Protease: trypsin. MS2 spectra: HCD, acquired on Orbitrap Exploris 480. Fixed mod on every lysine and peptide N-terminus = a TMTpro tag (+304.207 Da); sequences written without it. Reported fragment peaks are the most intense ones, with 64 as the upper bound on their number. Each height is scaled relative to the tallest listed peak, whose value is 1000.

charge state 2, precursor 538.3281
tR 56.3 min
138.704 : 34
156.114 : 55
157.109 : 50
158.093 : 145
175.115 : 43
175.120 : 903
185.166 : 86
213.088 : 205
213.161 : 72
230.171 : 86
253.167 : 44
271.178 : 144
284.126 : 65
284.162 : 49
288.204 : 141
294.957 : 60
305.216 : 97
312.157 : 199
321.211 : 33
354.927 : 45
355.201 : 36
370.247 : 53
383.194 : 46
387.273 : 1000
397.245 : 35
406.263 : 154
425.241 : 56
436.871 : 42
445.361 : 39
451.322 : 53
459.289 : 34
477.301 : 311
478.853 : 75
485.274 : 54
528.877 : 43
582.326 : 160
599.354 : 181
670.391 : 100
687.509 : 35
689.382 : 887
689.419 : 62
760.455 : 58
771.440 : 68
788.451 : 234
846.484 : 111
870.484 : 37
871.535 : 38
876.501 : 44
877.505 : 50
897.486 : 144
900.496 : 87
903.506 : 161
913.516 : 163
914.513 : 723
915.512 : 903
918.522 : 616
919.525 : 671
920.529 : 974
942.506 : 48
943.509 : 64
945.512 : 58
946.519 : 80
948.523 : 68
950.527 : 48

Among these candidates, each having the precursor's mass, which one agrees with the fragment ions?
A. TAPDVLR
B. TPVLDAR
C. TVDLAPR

Final answer: A, TAPDVLR. A count of matched b and y ions gives 9 for A, 3 for B and 3 for C.

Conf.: highly likely, 95%
Interpreted peaks: 157.109 = y1-H2O+, 158.093 = y1-NH3+, 175.120 = y1+, 271.178 = y2-NH3+, 284.126 = internal APD, 288.204 = y2+, 305.216 = cleaved tag, 312.157 = internal PDV, 370.247 = y3-NH3+, 383.194 = internal APDV, 387.273 = y3+, 406.263 = b1+, 425.241 = internal PDVL, 459.289 = b2-H2O+, 477.301 = b2+, 485.274 = y4-NH3+, 582.326 = y5-NH3+, 599.354 = y5+, 670.391 = y6+, 689.382 = b4+, 760.455 = a5+, 788.451 = b5+